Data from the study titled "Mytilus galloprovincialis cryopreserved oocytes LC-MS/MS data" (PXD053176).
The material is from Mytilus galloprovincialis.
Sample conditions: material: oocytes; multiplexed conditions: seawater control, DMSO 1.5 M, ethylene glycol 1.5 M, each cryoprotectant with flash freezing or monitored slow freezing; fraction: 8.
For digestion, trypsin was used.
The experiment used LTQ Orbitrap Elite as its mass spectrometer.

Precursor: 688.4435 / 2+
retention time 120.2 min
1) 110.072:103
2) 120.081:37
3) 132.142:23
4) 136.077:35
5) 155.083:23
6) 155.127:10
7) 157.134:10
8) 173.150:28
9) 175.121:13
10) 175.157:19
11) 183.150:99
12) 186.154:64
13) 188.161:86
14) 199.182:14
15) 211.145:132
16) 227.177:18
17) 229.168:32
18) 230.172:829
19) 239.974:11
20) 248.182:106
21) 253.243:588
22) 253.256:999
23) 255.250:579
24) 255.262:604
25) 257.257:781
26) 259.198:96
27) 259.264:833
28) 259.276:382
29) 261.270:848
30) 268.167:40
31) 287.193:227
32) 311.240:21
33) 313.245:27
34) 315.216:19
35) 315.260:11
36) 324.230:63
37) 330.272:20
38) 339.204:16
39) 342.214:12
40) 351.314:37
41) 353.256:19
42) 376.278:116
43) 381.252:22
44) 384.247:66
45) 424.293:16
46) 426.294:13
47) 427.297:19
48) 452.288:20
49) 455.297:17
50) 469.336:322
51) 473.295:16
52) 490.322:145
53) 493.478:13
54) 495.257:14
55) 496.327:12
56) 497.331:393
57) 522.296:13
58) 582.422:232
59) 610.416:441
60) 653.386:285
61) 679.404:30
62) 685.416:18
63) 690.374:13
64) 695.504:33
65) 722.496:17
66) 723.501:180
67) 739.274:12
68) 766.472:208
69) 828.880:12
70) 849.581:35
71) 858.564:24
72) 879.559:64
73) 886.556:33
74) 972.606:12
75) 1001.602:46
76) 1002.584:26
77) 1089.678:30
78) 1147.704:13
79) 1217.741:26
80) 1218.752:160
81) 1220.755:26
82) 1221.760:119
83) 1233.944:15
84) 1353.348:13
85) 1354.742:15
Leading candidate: (tmt)-GPLIIYNK(tmt)
Certainty: 99%
Next best: n/a
Explained intensity: 33% | Bond coverage: 7 of 7 | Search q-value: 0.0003 | Neutral mass: 1374.872 Da | Order taken from the database: none
Assigned peaks: 376.278 y1, 490.322 y2, 653.386 y3, 766.472 y4, 879.559 y5, 287.193 b1, 384.247 b2, 497.331 b3, 610.416 b4, 723.501 b5, 473.295 y2-NH3, 259.198 a1, 469.336 a3, 582.422 a4, 695.504 a5, 324.230 internal PLI, 136.077 Imm-Y, 230.172 cleaved tag